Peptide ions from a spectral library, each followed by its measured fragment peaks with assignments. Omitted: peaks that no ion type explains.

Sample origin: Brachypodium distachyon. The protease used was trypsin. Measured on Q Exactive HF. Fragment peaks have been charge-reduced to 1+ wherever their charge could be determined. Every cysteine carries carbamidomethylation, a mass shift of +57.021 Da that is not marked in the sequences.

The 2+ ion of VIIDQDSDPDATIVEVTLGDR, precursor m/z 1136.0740
m=175.1190 i=10 = y1
m=185.1648 i=20 = a2
m=213.1597 i=33 = b2
m=229.1185 i=4 = internal ID
m=244.0924 i=10 = internal DQ
m=326.2439 i=5 = b3
m=347.1677 i=15 = y3
m=357.1768 i=9 = internal IDQ
m=359.1199 i=8 = internal DQD
m=441.2717 i=7 = b4
m=446.1511 i=7 = internal DQDS
m=460.2514 i=8 = y4
m=472.2042 i=9 = internal IDQD
m=561.3016 i=29 = y5
m=569.3340 i=4 = b5
m=660.3677 i=14 = y6
m=684.3599 i=4 = b6
m=771.3964 i=5 = b7
m=789.4102 i=21 = y7
m=868.3996 i=3 = b8-H2O
m=886.4169 i=8 = b8
m=888.4788 i=24 = y8
m=1001.5671 i=13 = y9
m=1102.6100 i=14 = y10
m=1173.6475 i=14 = y11
m=1385.7281 i=100 = y13
m=1500.7559 i=14 = y14
m=1587.7854 i=18 = y15
m=1702.8182 i=8 = y16
Match confidence: 99%

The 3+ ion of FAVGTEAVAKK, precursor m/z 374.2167
m=120.0811 i=100 = immonium F
m=129.1024 i=37 = y1-H2O
m=130.0865 i=9 = y1-NH3
m=131.0816 i=2 = internal GT-CO
m=141.0659 i=3 = internal GT-H2O
m=143.1179 i=21 = internal AV-CO
m=147.1129 i=14 = y1
m=157.0970 i=3 = internal VG
m=159.0768 i=3 = internal GT
m=171.1129 i=6 = internal AV
m=191.1179 i=18 = a2
m=200.1398 i=9 = internal AK
m=219.1127 i=9 = b2
m=275.2085 i=5 = y2
m=346.2448 i=8 = y3
m=445.3137 i=4 = y4
m=516.3490 i=6 = y5
m=645.3905 i=4 = y6
m=803.4637 i=13 = y8
Match confidence: 99%

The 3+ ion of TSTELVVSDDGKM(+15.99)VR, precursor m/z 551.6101
m=161.0921 i=46 = a2
m=171.0768 i=17 = b2-H2O
m=175.1193 i=38 = y1
m=189.0872 i=34 = b2
m=326.1705 i=19 = internal TEL-H2O
m=344.1815 i=26 = internal TEL
m=606.3405 i=23 = y5
m=721.3671 i=29 = y6
m=923.4250 i=100 = y8
m=958.4977 i=36 = y9-CH4SO
m=1022.4962 i=86 = y9
m=1057.5645 i=13 = y10-CH4SO
m=1121.5660 i=47 = y10
m=1234.6490 i=29 = y11
m=1464.7426 i=16 = y13
Match confidence: 99%